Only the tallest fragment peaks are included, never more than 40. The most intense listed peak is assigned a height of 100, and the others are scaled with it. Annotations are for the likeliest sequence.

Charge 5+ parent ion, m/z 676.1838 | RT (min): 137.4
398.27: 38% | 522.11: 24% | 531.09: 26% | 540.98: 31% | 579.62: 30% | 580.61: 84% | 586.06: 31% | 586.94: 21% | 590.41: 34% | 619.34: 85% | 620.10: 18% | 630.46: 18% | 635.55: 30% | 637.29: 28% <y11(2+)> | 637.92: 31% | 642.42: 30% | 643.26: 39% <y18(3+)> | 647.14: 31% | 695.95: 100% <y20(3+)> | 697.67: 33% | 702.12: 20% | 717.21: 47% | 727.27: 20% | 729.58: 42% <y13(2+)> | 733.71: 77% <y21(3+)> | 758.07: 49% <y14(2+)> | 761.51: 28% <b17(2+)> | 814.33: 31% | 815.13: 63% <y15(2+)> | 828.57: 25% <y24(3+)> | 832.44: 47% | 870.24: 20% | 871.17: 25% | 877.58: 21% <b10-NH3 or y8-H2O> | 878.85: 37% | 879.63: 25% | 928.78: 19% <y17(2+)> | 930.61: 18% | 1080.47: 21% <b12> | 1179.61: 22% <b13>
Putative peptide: LAAGAGLQLVDAVLTGAVQNGLALVR[Label:13C(6)15N(4)]PPGHHGQR[Label:13C(6)15N(4)], probability 90%
PTMs: a heavy SILAC label on R26 and a heavy SILAC label on R34
Chemical formula: C135[13C]12H246N40[15N]8O42
Calculated monoisotopic mass: 3375.8755 Da
Explained intensity: 38%
Bond coverage: 10 of 33
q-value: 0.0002
Source protein: Polyamine deacetylase HDAC10 (HDAC10, Q969S8)
Residues: 105-138
Taxon: Homo sapiens
Residues the ladder does not order: L1-V10, D11-A12, T15-G16, V18-Q19, L22-A23, L24-R34

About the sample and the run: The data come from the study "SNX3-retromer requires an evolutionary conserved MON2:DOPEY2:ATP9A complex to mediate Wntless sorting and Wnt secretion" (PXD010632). This one is from Homo sapiens. Experimental condition: strain: RPE-1; material: cell lysate; extract: GFP nanotrap immunoprecipitation; silac channels: GFP (light), GFP-SNX3 (medium), GFP-SNX12 (heavy). Enzyme: trypsin. The fragmentation method was CID, and the measurements were made on LTQ Orbitrap Velos. Fragment tolerance: 0.5 m/z.